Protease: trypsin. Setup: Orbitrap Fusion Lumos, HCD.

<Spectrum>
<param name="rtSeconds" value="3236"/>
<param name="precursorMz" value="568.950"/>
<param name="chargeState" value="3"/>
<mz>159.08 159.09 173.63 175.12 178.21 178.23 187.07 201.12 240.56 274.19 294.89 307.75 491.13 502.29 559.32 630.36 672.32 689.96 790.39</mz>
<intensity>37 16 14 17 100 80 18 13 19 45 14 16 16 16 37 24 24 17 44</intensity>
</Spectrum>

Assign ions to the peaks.
y_1 175.12
y_2 274.19
y_4 502.29
y_5 559.32
y_6 630.36
y_7 790.39
b_2 187.07
a_2 159.08

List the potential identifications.
DATNTGIK[GG]C[Carbamidomethyl]AGIDVR - almost certain, 99%

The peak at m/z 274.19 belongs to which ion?
m/z 274.19 is assigned as y_2, that is, the last 2 residues (VR), charge 1+.

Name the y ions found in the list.
y1, y2, y4, y5, y6 and y7.